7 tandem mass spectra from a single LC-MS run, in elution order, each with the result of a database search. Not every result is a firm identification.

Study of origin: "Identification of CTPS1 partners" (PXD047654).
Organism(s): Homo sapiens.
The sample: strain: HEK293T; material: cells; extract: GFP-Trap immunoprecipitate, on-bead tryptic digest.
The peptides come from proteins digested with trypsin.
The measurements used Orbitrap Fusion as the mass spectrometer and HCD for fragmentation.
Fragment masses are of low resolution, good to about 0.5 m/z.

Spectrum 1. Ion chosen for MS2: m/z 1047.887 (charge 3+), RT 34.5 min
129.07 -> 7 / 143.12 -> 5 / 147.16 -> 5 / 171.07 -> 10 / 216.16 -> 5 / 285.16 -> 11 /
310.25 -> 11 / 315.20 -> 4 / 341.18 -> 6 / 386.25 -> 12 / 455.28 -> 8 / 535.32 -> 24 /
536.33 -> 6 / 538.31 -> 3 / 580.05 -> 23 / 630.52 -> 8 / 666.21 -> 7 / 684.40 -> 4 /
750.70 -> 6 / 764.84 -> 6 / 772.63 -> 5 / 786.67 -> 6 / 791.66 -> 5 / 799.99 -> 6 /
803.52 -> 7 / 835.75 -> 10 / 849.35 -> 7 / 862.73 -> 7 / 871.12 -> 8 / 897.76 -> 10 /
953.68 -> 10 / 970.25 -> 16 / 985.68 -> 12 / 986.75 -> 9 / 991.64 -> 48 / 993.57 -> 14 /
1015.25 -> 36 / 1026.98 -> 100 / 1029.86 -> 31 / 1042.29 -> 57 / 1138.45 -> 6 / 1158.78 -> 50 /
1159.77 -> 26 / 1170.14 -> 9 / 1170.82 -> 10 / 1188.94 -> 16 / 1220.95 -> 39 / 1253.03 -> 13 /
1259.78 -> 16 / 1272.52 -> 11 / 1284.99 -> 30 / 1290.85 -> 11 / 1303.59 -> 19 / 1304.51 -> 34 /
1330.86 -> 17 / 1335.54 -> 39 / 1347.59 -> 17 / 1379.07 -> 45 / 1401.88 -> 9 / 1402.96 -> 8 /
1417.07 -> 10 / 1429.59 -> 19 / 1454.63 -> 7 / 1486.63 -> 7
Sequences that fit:
1. VANTSTQTM[+15.9949]GPR[+28.0313]PAAAAAAATPAVRTVPQYK [fair]
Peak annotations: 129.07 is y1-18; 147.16 is y1; 171.07 is b2; 285.16 is b3; 310.25 is y2; 386.25 is b4; 455.28 is b5-18; 535.32 is y4; 536.33 is y4 isotope; 580.05 is y10^2+; 630.52 is y11^2+; 666.21 is y12^2+; 684.40 is b7-18; 772.63 is y15^2+; 799.99 is b16^2+; 803.52 is b8; 835.75 is b17^2+; 871.12 is b18^2+; 897.76 is b19-18^2+; 991.64 is y29^3+; 1015.25 is y30^3+; 1042.29 is precursor-18^3+; 1158.78 is y10; 1159.77 is y10 isotope; 1170.14 is y23^2+; 1220.95 is y24^2+; 1259.78 is y11; 1284.99 is y25^2+; 1304.51 is b27^2+; 1330.86 is y12; 1335.54 is y26^2+; 1379.07 is y27^2+; 1401.88 is y13; 1402.96 is y13 isotope; 1417.07 is b29^2+; 1429.59 is y28^2+; 1486.63 is y29^2+

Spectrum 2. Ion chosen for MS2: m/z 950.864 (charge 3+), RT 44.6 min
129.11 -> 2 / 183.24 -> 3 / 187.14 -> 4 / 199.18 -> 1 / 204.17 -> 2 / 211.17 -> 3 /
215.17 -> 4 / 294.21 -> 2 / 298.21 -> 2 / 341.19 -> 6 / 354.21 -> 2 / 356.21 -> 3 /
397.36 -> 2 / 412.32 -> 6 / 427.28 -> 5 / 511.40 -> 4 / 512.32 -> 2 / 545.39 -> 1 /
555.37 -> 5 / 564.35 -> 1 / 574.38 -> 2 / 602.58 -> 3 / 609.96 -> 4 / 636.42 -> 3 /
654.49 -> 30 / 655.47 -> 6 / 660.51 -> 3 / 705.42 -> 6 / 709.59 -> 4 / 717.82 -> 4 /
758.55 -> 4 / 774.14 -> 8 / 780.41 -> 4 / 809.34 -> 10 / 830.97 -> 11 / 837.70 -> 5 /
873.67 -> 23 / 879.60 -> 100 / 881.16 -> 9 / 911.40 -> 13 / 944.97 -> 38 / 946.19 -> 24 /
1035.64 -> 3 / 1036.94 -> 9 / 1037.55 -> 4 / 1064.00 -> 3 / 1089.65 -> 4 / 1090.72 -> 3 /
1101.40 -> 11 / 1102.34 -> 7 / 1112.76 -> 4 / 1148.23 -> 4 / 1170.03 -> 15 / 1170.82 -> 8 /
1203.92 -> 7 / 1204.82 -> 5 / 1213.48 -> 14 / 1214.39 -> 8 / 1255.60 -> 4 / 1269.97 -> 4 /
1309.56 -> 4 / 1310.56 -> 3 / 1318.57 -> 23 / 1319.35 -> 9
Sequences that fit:
1. LTPLSHEVISRQATINIGTIGHVAHGK via the M+1 peak [fair]
2. LTPLSHEVISRQATIN[+0.9840]IGTIGHVAHGK [speculative]
3. LTPLSHEVISRQ[+0.9840]ATINIGTIGHVAHGK [speculative]
Either deamidation, or the instrument picked a heavier isotope.
Peak annotations (first sequence): 129.11 is y1-18; 204.17 is y2; 215.17 is b2; 294.21 is b3-18; 341.19 is y3; 412.32 is y4; 511.40 is y5; 602.58 is y12^2+; 705.42 is y7; 709.59 is y14^2+; 809.34 is y16^2+ or y23^3+; 879.60 is y25^3+; 881.16 is b16^2+; 944.97 is precursor-18^3+; 1036.94 is y20^2+; 1089.65 is y11; 1090.72 is y11 isotope; 1101.40 is y21^2+; 1170.03 is y22^2+ or b22^2+; 1213.48 is y23^2+; 1269.97 is y24^2+; 1318.57 is y25^2+

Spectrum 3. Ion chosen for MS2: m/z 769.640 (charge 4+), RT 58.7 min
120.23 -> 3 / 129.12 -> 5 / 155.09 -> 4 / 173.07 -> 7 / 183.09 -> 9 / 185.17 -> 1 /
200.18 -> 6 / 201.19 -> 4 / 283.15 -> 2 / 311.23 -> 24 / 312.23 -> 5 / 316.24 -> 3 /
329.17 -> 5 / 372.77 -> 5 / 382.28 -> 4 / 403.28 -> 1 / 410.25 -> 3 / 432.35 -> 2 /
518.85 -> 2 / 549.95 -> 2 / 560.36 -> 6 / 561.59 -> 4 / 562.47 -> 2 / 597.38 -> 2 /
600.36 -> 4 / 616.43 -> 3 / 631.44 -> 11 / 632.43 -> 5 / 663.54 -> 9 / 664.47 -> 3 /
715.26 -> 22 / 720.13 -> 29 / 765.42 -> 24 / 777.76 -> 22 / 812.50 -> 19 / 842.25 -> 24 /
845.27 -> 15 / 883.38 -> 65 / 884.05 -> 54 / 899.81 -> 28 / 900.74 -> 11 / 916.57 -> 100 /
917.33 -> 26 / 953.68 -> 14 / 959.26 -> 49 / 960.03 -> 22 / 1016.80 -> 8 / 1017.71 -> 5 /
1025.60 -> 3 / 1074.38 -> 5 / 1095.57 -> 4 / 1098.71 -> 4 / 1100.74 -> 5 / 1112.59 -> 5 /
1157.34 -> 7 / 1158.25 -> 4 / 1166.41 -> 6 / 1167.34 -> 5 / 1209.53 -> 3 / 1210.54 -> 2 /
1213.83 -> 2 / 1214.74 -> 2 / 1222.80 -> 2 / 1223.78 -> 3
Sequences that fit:
1. EAQVNVRMDSFDEDLARPSGLLAQERK via the M+1 peak [firm]
Modifications: none
Peak annotations: 120.23 is imm F; 129.12 is y1-18; 173.07 is a2; 183.09 is b2-18; 311.23 is b3-18; 316.24 is y5^2+; 329.17 is b3; 372.77 is y6^2+; 410.25 is b4-18; 432.35 is y3; 560.36 is y4; 631.44 is y5; 632.43 is y5 isotope; 663.54 is y12^2+; 720.13 is y13^2+; 777.76 is y14^2+ or b21^3+; 812.50 is y21^3+; 842.25 is y15^2+; 845.27 is y22^3+; 883.38 is y23^3+; 899.81 is y16^2+; 916.57 is y24^3+; 959.26 is y25^3+; 1016.80 is y18^2+; 1025.60 is b9-18; 1074.38 is y19^2+; 1098.71 is y10; 1112.59 is b10-18

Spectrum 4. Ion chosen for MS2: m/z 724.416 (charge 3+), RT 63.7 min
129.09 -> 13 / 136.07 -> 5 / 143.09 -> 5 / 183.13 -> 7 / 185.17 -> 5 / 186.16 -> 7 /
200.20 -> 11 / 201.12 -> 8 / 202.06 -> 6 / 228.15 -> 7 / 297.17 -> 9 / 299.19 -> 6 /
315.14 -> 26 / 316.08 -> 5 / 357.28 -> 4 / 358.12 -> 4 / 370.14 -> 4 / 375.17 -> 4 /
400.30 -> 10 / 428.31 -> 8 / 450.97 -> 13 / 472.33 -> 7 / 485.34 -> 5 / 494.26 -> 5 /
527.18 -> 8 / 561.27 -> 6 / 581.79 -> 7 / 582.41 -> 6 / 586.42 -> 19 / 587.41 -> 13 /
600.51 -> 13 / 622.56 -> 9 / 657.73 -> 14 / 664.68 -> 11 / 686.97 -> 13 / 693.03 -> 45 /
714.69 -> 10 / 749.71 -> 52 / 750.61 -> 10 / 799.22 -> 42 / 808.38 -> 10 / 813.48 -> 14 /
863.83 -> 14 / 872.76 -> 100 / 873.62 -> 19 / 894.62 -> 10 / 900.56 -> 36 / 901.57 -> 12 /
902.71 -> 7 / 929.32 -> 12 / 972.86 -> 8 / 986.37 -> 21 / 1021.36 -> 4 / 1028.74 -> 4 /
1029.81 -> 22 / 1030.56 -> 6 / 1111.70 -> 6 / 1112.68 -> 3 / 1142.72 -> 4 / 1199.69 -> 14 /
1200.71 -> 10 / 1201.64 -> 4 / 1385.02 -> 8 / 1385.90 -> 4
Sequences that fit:
1. LSNIFVIGKGNKPW[+31.9898]ISLPR [good]
Modifications: dioxidation on W14
Peak annotations: 183.13 is b2-18; 297.17 is b3-18; 315.14 is b3; 400.30 is a4; 428.31 is b4; 450.97 is y7^2+; 472.33 is y4; 600.51 is y10^2+; 664.68 is y11^2+; 686.97 is y18^3+; 693.03 is y12^2+; 749.71 is y13^2+; 799.22 is y14^2+; 872.76 is y15^2+; 900.56 is y7; 901.57 is y7 isotope; 929.32 is y16^2+; 972.86 is b9; 986.37 is y17^2+; 1028.74 is y8; 1029.81 is y18^2+ or b10; 1142.72 is y9; 1199.69 is y10; 1200.71 is y10 isotope; 1385.02 is y12; 1385.90 is y12 isotope

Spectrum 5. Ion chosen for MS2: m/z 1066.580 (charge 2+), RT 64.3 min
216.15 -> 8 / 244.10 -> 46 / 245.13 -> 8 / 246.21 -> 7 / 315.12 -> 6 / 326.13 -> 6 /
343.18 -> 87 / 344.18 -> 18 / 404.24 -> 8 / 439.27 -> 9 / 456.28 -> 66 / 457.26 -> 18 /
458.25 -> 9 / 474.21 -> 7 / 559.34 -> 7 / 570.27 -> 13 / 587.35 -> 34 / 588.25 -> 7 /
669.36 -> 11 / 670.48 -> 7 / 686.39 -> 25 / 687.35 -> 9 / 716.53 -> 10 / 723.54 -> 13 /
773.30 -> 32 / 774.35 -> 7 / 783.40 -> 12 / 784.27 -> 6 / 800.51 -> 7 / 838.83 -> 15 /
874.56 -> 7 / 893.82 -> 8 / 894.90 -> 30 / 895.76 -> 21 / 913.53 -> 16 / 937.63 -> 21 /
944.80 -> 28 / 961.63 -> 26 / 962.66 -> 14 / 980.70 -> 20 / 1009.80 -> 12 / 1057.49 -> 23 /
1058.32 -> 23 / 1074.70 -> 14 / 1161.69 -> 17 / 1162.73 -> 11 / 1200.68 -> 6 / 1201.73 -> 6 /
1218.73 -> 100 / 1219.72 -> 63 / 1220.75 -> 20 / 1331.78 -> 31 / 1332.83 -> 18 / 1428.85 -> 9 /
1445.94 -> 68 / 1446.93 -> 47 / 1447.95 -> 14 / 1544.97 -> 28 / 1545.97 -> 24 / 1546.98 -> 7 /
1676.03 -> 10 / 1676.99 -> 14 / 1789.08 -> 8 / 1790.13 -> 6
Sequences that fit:
1. NEVLMVNIGSLSTGGRVSAVK via the M+1 peak [firm]
Modifications: none
Peak annotations: 216.15 is a2; 244.10 is b2; 246.21 is y2; 315.12 is a3; 326.13 is b3-17; 343.18 is b3; 404.24 is y4; 439.27 is b4-17; 456.28 is b4; 457.26 is b4 isotope; 559.34 is a5; 570.27 is b5-17; 587.35 is b5; 588.25 is b5 isotope; 669.36 is b6-17; 686.39 is b6; 687.35 is b6 isotope; 716.53 is y7; 723.54 is y15^2+; 773.30 is y16^2+ or y8; 783.40 is b7-17; 784.27 is b7-17 isotope; 800.51 is b7; 838.83 is y17^2+; 874.56 is y9; 894.90 is y18^2+; 913.53 is b8; 944.80 is y19^2+; 961.63 is y10; 962.66 is y10 isotope; 1074.70 is y11; 1161.69 is y12; 1162.73 is y12 isotope; 1200.68 is y13-18; 1201.73 is y13-17; 1218.73 is y13; 1219.72 is y13 isotope; 1331.78 is y14; 1332.83 is y14 isotope; 1428.85 is y15-17; 1445.94 is y15; 1446.93 is y15 isotope; 1544.97 is y16; 1545.97 is y16 isotope; 1676.03 is y17; 1789.08 is y18; 1790.13 is y18 isotope

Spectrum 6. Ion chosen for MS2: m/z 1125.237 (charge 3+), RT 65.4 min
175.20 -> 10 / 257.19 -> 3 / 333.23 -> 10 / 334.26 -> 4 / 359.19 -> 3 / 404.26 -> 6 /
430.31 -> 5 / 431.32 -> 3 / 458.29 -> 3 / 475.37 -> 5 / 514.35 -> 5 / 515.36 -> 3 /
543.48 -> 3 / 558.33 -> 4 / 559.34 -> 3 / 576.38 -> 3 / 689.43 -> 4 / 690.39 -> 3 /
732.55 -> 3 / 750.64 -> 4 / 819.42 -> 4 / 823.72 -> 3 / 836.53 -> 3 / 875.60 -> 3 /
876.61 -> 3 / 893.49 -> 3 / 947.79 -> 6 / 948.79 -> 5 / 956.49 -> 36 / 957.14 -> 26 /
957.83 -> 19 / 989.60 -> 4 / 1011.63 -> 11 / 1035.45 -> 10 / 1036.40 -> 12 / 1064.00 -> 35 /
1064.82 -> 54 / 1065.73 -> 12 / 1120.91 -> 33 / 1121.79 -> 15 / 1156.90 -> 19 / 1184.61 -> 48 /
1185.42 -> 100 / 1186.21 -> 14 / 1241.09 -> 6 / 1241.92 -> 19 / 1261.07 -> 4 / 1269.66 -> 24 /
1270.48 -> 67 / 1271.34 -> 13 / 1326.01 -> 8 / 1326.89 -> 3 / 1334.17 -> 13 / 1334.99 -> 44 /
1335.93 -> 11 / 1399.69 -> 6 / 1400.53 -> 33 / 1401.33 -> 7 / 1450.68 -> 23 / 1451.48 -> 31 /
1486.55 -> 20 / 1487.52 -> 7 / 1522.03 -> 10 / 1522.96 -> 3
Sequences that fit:
1. FGQAATMEGIGAIGGTPPAFN[+0.9840]RAAPGAEFAPNKR [good]
Modifications: deamidation on N21
Peak annotations: 175.20 is y1; 333.23 is b3; 404.26 is b4; 458.29 is b5-17; 475.37 is b5; 514.35 is y4; 558.33 is b6-18; 576.38 is b6; 689.43 is b7-18; 732.55 is y6; 750.64 is y14^2+; 819.42 is b8-17; 836.53 is b8; 893.49 is b9; 956.49 is y18^2+; 989.60 is y9; 1035.45 is y20^2+ or a11; 1064.00 is y21^2+; 1120.91 is y22^2+; 1184.61 is y24^2+; 1241.09 is y25^2+; 1269.66 is y26^2+; 1334.17 is y27^2+; 1399.69 is y28^2+; 1450.68 is y29^2+

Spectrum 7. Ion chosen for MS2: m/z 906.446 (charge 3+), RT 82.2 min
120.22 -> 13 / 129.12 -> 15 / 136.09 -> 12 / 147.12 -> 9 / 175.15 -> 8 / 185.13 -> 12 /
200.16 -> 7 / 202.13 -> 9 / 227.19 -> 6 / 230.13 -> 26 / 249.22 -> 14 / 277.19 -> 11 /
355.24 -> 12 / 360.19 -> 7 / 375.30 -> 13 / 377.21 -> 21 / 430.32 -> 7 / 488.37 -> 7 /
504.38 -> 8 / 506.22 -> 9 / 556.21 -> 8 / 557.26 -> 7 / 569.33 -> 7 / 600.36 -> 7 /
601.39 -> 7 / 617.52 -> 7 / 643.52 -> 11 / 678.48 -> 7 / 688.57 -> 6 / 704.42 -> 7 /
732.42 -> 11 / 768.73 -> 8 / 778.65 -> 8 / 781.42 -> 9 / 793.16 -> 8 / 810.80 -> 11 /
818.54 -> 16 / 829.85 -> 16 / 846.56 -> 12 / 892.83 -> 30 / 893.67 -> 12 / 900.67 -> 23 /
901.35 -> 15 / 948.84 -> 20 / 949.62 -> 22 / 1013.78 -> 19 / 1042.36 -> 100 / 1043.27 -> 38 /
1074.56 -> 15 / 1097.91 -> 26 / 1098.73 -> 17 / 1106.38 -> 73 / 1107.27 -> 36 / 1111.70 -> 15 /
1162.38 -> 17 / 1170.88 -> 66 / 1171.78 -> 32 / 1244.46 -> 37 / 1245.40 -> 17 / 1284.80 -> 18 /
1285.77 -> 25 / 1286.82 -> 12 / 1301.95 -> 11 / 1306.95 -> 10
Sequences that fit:
1. NDFEQGELYLREKFENSIESLR via the M+1 peak [firm]
Modifications: none
Peak annotations: 120.22 is imm F; 136.09 is imm Y; 175.15 is y1; 202.13 is a2; 230.13 is b2; 360.19 is b3-17; 375.30 is y3; 377.21 is b3; 488.37 is b4-18; 504.38 is y4; 506.22 is b4; 600.36 is y5-17; 617.52 is y5; 704.42 is y6; 810.80 is y13^2+ or b20^3+; 818.54 is y7; 829.85 is y20^3+; 892.83 is y14^2+; 1013.78 is y16^2+; 1042.36 is y17^2+; 1106.38 is y18^2+; 1170.88 is y19^2+; 1244.46 is y20^2+; 1301.95 is y21^2+